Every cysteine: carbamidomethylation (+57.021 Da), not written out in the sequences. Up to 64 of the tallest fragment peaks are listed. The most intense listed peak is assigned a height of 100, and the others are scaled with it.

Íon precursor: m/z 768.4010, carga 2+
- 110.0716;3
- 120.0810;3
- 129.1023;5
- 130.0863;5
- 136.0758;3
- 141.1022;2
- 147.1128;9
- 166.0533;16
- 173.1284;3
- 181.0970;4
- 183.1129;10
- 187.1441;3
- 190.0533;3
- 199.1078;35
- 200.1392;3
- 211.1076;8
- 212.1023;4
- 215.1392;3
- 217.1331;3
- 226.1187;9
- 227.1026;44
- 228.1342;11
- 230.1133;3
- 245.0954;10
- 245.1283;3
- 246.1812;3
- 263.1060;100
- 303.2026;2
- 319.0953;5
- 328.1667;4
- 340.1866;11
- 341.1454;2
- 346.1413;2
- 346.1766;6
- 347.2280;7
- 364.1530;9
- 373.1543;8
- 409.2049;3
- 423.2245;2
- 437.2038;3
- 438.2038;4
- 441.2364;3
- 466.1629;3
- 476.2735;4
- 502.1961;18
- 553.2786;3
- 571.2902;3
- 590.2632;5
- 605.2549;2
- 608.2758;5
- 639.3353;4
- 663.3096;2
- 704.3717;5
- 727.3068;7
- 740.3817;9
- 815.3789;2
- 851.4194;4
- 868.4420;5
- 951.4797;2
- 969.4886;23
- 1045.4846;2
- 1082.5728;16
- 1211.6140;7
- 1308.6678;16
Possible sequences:
1) LNPEITQTYETVK (0.99)
PTMs: none | Monoisotopic mass: 1534.7879 Da | Error: -0.3 ppm | Share of listed intensity explained: 31% | Cleavages seen: 11 of 12 | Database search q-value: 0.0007 | From protein: Laminin subunit alpha isoform X1 (LOC118263853, A0A9R0F4E5) | Protein positions: 2612-2624 | Organism: Spodoptera frugiperda | Order not fixed by the main ion series: L1-N2
Identified fragments:
ion	m/z
y1 +K	147.1128
y2 +V	246.1812
y3 +T	347.2280
y4 +E	476.2735
y5 +Y	639.3353
y6 +T	740.3817
y7 +Q	868.4420
y8 +T	969.4886
y9 +I	1082.5728
y10 +E	1211.6140
y11 +P	1308.6678
b2 +LN	228.1342
y1-H2O	129.1023
y1-NH3	130.0863
y7-NH3	851.4194
y8-H2O	951.4797
b2-NH3	211.1076
b4-NH3	437.2038
a2	200.1392
internal PEI	340.1866
internal NPE	341.1454
internal PEIT	441.2364
imm(Y)	136.0758

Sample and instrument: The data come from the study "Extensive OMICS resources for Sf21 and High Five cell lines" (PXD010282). The study's record names Spodoptera frugiperda and Trichoplusia ni. Sample conditions: strain: Sf21; material: cells; extract: tryptic peptides, high pH reversed-phase prefractionated; method: MaxQuant Andromeda peak list, HCD FTMS. Proteolysis: trypsin. Fragment peaks have been charge-reduced to 1+ wherever their charge could be determined.